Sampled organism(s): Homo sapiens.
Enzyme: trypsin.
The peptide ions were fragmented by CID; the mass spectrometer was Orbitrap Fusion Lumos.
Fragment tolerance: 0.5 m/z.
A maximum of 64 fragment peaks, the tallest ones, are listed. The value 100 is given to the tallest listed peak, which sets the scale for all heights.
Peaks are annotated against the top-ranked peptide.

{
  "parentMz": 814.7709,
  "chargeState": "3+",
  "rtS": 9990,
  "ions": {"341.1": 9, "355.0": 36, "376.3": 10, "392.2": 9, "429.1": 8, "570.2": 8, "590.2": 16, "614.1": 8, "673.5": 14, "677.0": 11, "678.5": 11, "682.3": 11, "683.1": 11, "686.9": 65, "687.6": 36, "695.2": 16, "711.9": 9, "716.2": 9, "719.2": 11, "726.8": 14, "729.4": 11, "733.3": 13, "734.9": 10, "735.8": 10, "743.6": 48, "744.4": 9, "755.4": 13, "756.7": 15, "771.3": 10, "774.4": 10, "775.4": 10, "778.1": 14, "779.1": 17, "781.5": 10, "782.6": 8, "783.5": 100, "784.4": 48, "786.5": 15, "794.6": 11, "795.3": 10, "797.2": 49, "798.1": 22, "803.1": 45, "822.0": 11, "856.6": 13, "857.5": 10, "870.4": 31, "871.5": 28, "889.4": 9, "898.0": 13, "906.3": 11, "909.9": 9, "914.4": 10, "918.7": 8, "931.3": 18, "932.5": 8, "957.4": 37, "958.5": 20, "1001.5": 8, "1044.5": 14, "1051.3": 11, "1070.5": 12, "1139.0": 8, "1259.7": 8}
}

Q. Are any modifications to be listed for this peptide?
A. Yes. What should be reported: oxidation on M2 and a TMT 6/10/11-plex tag on K19.

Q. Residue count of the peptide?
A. 19 residues.

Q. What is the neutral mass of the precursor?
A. Using (m/z − 1.00728) × 3, the mass is 2441.291 Da.

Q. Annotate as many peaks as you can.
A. y1 376.3, y4 783.5, y4++ 392.2, y5 870.4, y6 957.4, y7 1070.5, y11++ 756.7, b5 590.2, b8 931.3, b9 1044.5, b11 1259.7, b12++ 686.9, b13++ 743.6, y4 M+1 784.4, b8 M+1 932.5, y6 M+1 958.5

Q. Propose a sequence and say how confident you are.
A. {"TM(+15.99)NLNPMILTNILSSPYFK(+229.16)": "85%", "TMNLNPM(+15.99)ILTNILSSPYFK(+229.16)": "15%"}

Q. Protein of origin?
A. Pre-mRNA-splicing factor 38B (PRPF38B, Q5VTL8), residues 55 to 73.